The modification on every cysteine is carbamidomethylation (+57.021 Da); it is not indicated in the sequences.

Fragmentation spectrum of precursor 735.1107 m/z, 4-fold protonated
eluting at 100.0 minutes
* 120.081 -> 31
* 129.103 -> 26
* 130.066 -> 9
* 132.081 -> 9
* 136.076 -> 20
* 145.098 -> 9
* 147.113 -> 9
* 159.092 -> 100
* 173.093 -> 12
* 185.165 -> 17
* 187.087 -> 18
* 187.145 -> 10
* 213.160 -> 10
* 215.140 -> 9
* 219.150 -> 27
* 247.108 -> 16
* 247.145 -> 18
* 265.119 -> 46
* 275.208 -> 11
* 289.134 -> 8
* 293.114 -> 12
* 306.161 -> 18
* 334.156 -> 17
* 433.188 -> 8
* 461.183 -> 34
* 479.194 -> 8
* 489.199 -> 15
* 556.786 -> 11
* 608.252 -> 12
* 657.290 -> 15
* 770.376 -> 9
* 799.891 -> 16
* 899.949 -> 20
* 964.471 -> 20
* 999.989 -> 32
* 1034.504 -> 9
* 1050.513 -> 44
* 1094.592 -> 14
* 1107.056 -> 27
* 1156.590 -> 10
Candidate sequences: {"EYWFVLTAESLSWYKDEEEKEKK": "almost certain"}
Mods: none
Chemical formula: C137H197N29O43
Theoretical neutral mass: 2936.4120 Da
Mass error: +0.6 ppm
Bond coverage: 12 of 22
Species: Homo sapiens
Observed mass: 2936.414 Da
Residues the ladder does not order: E1-Y2, S10-L11, S12-K15, D16-E21
Annotation: 147.113 is y1 | 275.208 is y2 | 1034.504 is y8 | 799.891 is y12++ | 899.949 is y14++ | 964.471 is y15++ | 999.989 is y16++ | 1050.513 is y17++ | 1107.056 is y18++ | 1156.590 is y19++ | 293.114 is b2 | 479.194 is b3 | 129.103 is y1-H2O | 461.183 is b3-H2O | 608.252 is b4-H2O | 265.119 is a2 | 145.098 is TA-CO internal | 173.093 is TA internal | 185.165 is VL-CO internal | 187.145 is LT-CO internal | 213.160 is VL internal | 215.140 is LT internal | 219.150 is FV-CO internal | 247.145 is FV internal | 306.161 is WF-CO internal | 334.156 is WF internal | 120.081 is imm(F) | 136.076 is imm(Y) | 159.092 is imm(W)

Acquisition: Taxonomy: Homo sapiens. Proteins were digested with trypsin. Fragmented using HCD.